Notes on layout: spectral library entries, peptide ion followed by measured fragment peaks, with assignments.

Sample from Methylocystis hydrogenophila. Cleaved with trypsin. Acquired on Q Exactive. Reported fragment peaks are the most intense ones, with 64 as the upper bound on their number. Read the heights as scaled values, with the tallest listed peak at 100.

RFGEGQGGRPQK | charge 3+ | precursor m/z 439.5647
69.242	9	?
70.066	28	imm. P
72.082	9	?
75.056	11	?
84.045	100	imm. E-H2O
84.081	60	imm. K-NH3
86.097	7	?
101.071	35	imm. Q
102.055	31	imm. E
110.072	16	?
112.087	7	imm. R-NH3
115.087	10	?
129.066	9	?
129.102	55	y1-H2O
130.050	4	?
130.086	25	y1-NH3
136.076	4	?
141.066	7	?
147.113	28	y1
157.109	4	?
169.062	7	int(GE-H2O)
186.088	10	int(GQ)
187.072	7	int(GE)
245.625	4	b4^2
271.151	8	int(GGR)
274.134	4	b5^2
304.176	14	b2
321.689	8	y6^2
331.196	14	?
361.199	32	b3
372.227	8	y3
377.203	15	y7-NH3^2
382.182	10	?
388.199	3	?
405.712	3	y8-NH3^2
407.237	6	?
414.227	3	y8^2
427.885	7	?
428.217	10	?
433.562	10	precursor-H2O^3
433.891	40	precursor-NH3^3
462.246	13	a4
464.723	4	b9-NH3^2
473.238	15	b9^2
490.241	52	b4
496.261	4	?
514.273	4	?
519.269	8	a5
529.252	4	b5-H2O
547.263	41	b5
563.276	4	?
563.780	4	?
564.286	36	?
571.795	18	?
577.278	13	b11-NH3^2
585.346	10	y5
585.791	22	b11^2
586.284	14	?
594.307	7	?
594.800	9	?
624.355	4	?
625.340	13	y6-NH3
642.368	54	y6
753.399	3	y7-NH3
Match probability: 0.99

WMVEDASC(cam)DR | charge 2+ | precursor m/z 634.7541
101.071	3	?
110.072	3	?
116.071	2	?
120.081	4	?
129.066	4	?
129.103	3	?
130.065	5	?
132.081	4	?
133.061	7	?
136.076	5	?
144.081	4	?
147.113	3	?
149.071	16	?
159.092	27	imm. W
170.060	8	?
170.096	2	?
171.091	3	?
175.119	10	y1
182.081	3	?
184.112	2	?
185.092	4	?
187.086	2	?
187.144	4	?
191.118	3	?
198.087	3	?
201.123	2	?
213.086	6	?
217.082	4	?
218.100	11	?
225.103	2	?
229.118	8	?
234.145	3	?
242.128	9	?
242.150	6	?
244.092	9	?
273.104	4	?
279.134	100	?
286.140	3	?
290.132	27	a2
301.100	4	?
318.127	20	b2
357.178	13	?
365.186	3	?
376.151	2	?
394.161	22	?
417.193	3	b3
454.230	3	?
480.212	3	?
503.728	2	?
537.208	7	y4
551.249	3	?
608.245	15	y5
652.297	6	?
723.272	14	y6
834.307	4	y7-H2O
838.374	3	?
852.317	25	y7
852.475	4	?
895.398	4	?
896.402	5	?
951.384	44	y8
1007.432	2	?
1024.456	3	?
1082.424	14	y9
Match probability: 0.99

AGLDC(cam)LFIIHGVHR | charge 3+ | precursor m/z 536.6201
120.081	42	imm. F
129.066	18	b2
129.102	17	?
133.043	10	imm. C(cam)
133.061	14	?
136.076	11	?
143.118	47	int(GL-CO)
159.077	9	?
159.092	41	?
167.055	9	?
171.113	14	int(GL)
175.119	46	y1
185.165	34	?
199.181	9	?
201.123	19	int(LD-CO)
213.160	16	?
229.117	18	int(LD)
233.165	16	int(LF-CO)
242.150	16	b3
246.127	20	int(C(cam)L-CO)
246.156	52	?
261.160	19	int(LF)
274.123	16	int(C(cam)L)
276.065	39	int(DC(cam))
286.140	13	int(GLD)
288.083	15	?
298.140	26	?
299.062	53	?
303.167	33	y5^2
312.178	19	y2
323.135	27	?
357.177	11	b4
359.710	16	y6^2
361.184	17	?
389.148	40	int(LDC(cam))
401.657	10	?
410.170	17	?
415.036	14	?
416.252	19	y7^2
421.191	18	int(C(cam)LF)
445.232	15	?
446.671	9	?
447.162	58	?
455.676	100	?
468.268	64	y4
469.264	12	?
476.208	40	?
489.785	49	y8^2
491.702	16	?
546.328	29	y9^2
605.327	92	y5
617.347	13	?
626.342	47	y10^2
649.297	10	?
662.289	47	?
683.856	91	y11^2
718.410	90	y6
746.392	10	?
768.910	22	y13^2
831.491	67	y7
859.478	32	?
961.436	12	?
978.564	60	y8
1091.652	14	y9
Match probability: 0.99